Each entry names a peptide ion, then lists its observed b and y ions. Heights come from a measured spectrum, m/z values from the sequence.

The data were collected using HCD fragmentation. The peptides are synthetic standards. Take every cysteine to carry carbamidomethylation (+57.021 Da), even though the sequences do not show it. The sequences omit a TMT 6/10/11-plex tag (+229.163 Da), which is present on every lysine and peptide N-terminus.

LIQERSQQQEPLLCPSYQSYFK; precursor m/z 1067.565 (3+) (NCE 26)
343.254=130 "b1+" / 376.276=200 "y1+" /
435.274=30 "b5++" / 456.338=60 "b2+" /
523.344=170 "y2+" / 542.819=20 "b7++" /
584.397=40 "b3+" / 606.849=40 "b8++" /
624.827=400 "y8++" / 670.878=130 "b9++" /
686.407=120 "y3+" / 704.842=290 "y9++" /
713.440=70 "b4+" / 735.399=850 "b10++" /
761.384=40 "y10++" / 773.440=240 "y4+" /
783.925=90 "b11++" / 840.468=440 "b12++" /
866.453=380 "y12++" / 897.010=810 "b13++" /
901.498=170 "y5+" / 930.974=50 "y13++" /
977.025=1000 "b14++" / 1064.561=80 "y6+" /
1150.599=70 "b17++" / 1151.593=120 "y7+" /
1214.628=110 "b18++" / 1244.628=30 "y18++" /
1248.646=560 "y8+" / 1258.144=50 "b19++" /
1339.676=30 "b20++" / 1340.748=50 "b9+" /
1408.677=200 "y9+" / 1413.210=30 "b21++" /
1469.791=110 "b10+" / 1521.761=60 "y10+" /
1731.898=50 "y12+" / 1793.012=30 "b13+"

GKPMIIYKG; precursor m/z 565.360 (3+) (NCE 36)
287.192=70 "b1+" / 322.728=450 "b2++" /
371.255=50 "b3++" / 433.297=350 "y2+" /
436.775=750 "b4++" / 493.317=1000 "b5++" /
549.859=840 "b6++" / 596.361=680 "y3+" /
631.391=210 "b7++" / 644.450=140 "b2+" /
704.444=100 "y8++" / 709.445=500 "y4+" /
822.529=210 "y5+" / 872.543=60 "b4+" /
953.569=50 "y6+" / 985.627=110 "b5+" /
1050.622=360 "y7+" / 1098.711=90 "b6+"

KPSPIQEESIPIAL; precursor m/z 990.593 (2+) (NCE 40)
132.102=30 "y1+" / 203.139=100 "y2+" /
316.223=30 "y3+" / 413.276=180 "y4+" /
587.428=1000 "b1+" / 619.879=760 "b7++" /
684.400=720 "b8++" / 727.916=350 "b9++" /
771.513=140 "b3+" / 981.650=130 "b5+" /
1109.708=60 "b6+" / 1238.751=40 "b7+" /
1367.793=70 "b8+" / 1454.826=60 "b9+"

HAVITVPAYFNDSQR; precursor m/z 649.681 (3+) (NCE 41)
175.119=290 "y1+" / 184.118=30 "b1++" /
219.637=90 "b2++" / 269.171=180 "b3++" /
303.178=40 "y2+" / 325.713=60 "b4++" /
367.229=790 "b1+" / 376.237=30 "b5++" /
390.210=400 "y3+" / 438.266=830 "b2+" /
505.237=50 "y4+" / 537.335=1000 "b3+" /
619.279=170 "y5+" / 650.419=340 "b4+" /
751.466=190 "b5+" / 766.348=240 "y6+" /
850.535=30 "b6+" / 929.411=240 "y7+" /
1000.448=210 "y8+" / 1097.501=450 "y9+" /
1196.569=10 "y10+"

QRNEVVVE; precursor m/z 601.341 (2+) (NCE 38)
148.060=170 "y1+" / 247.129=250 "y2+" /
346.197=10 "y3+" / 358.229=20 "b1+" /
379.211=870 "b4++" / 428.746=710 "b5++" /
478.280=1000 "b6++" / 514.330=130 "b2+" /
527.814=400 "b7++" / 757.415=150 "b4+" /
856.484=220 "b5+" / 955.552=230 "b6+" /
1054.621=20 "b7+"

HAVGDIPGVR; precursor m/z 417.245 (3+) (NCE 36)
175.119=270 "y1+" / 184.118=120 "b1++" /
214.634=130 "y4++" / 219.637=80 "b2++" /
269.171=30 "b3++" / 271.176=40 "y5++" /
274.187=30 "y2+" / 297.682=40 "b4++" /
331.209=260 "y3+" / 355.195=160 "b5++" /
367.229=850 "b1+" / 428.262=1000 "y4+" /
438.266=750 "b2+" / 537.335=110 "b3+" /
541.346=320 "y5+" / 594.356=100 "b4+" /
656.373=30 "y6+" / 709.383=530 "b5+" /
713.394=140 "y7+" / 812.462=10 "y8+"

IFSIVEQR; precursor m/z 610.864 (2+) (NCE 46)
175.119=720 "y1+" / 303.178=760 "y2+" /
343.254=470 "b1+" / 432.220=70 "y3+" /
490.323=450 "b2+" / 531.289=70 "y4+" /
577.355=1000 "b3+" / 644.373=30 "y5+" /
690.439=350 "b4+" / 731.405=70 "y6+" /
789.507=110 "b5+" / 878.473=120 "y7+" /
918.550=20 "b6+"

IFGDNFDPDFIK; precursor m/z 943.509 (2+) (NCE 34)
343.254=350 "b1+" / 376.276=390 "y1+" /
489.360=100 "y2+" / 490.323=140 "b2+" /
547.344=40 "b3+" / 636.428=430 "y3+" /
662.371=330 "b4+" / 751.455=20 "y4+" /
772.385=10 "y11++" / 776.414=80 "b5+" /
848.508=1000 "y5+" / 923.482=60 "b6+" /
963.535=60 "y6+" / 1038.509=720 "b7+" /
1110.603=20 "y7+" / 1135.562=10 "b8+" /
1224.646=110 "y8+" / 1250.589=160 "b9+" /
1339.673=20 "y9+" / 1396.695=50 "y10+" /
1397.657=50 "b10+" / 1510.742=40 "b11+" /
1543.763=60 "y11+"

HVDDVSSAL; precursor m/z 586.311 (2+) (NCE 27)
132.102=182 "y1+" / 203.139=382 "y2+" /
290.171=164 "y3+" / 348.679=436 "b4++" /
377.203=182 "y4+" / 398.214=1000 "b5++" /
441.730=800 "b6++" / 466.298=109 "b2+" /
485.246=273 "b7++" / 520.764=273 "b8++" /
581.324=127 "b3+" / 696.351=236 "b4+" /
795.420=473 "b5+" / 882.452=418 "b6+" /
969.484=273 "b7+" / 1040.521=200 "b8+"

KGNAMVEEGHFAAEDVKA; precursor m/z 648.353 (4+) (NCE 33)
224.160=25 "y2++" / 294.218=12 "b1++" /
379.750=12 "b3++" / 447.313=247 "y2+" /
480.789=99 "b5++" / 504.606=815 "b10+++" /
530.323=111 "b6++" / 546.381=235 "y3+" /
553.629=346 "b11+++" / 577.308=481 "b12+++" /
594.844=185 "b7++" / 600.987=185 "b13+++" /
608.830=25 "y9++" / 637.341=37 "y10++" /
644.001=86 "b14+++" / 659.365=259 "b8++" /
661.408=222 "y4+" / 682.344=210 "b15+++" /
687.876=1000 "b9++" / 715.366=25 "b16+++" /
756.406=198 "b10++" / 790.451=247 "y5+" /
861.488=346 "y6+" / 932.525=296 "y7+" /
1079.593=123 "y8+" / 1374.745=12 "b9+"

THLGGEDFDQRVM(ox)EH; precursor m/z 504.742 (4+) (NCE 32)
156.077=690 "y1+" / 234.642=230 "b2++" /
285.119=60 "y2+" / 291.184=90 "b3++" /
319.695=130 "b4++" / 331.218=100 "b1+" /
348.206=80 "b5++" / 408.195=440 "y6++" /
412.727=150 "b6++" / 432.155=30 "y3+" /
465.709=20 "y7++" / 468.277=1000 "b2+" /
470.240=330 "b7++" / 495.914=70 "b11+++" /
516.896=20 "y13+++" / 528.937=20 "b12+++" /
531.223=10 "y4+" / 539.243=80 "y8++" /
543.775=50 "b8++" / 577.949=50 "b13+++" /
581.361=80 "b3+" / 596.756=60 "y9++" /
601.288=450 "b9++" / 638.382=30 "b4+" /
661.278=20 "y10++" / 689.788=60 "y11++" /
695.404=10 "b5+" / 718.299=270 "y12++" /
743.368=20 "b11++" / 774.841=20 "y13++" /
815.383=10 "y6+" / 824.446=10 "b6+" /
866.420=30 "b13++" / 930.410=10 "y7+"

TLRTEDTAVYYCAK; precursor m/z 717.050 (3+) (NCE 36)
300.705=40 "b3++" / 304.175=80 "y3++" /
331.218=50 "b1+" / 376.276=640 "y1+" /
385.707=50 "y4++" / 415.750=80 "b5++" /
444.302=40 "b2+" / 447.313=740 "y2+" /
473.264=930 "b6++" / 523.788=280 "b7++" /
559.306=740 "b8++" / 607.344=1000 "y3+" /
608.840=810 "b9++" / 690.372=550 "b10++" /
770.407=780 "y4+" / 771.904=160 "b11++" /
830.493=40 "b5+" / 851.919=50 "b12++" /
933.470=620 "y5+" / 945.520=240 "b6+" /
1032.539=130 "y6+" / 1046.568=70 "b7+" /
1103.576=60 "y7+" / 1117.605=330 "b8+" /
1204.623=230 "y8+" / 1216.673=330 "b9+" /
1379.737=130 "b10+" / 1542.800=30 "b11+"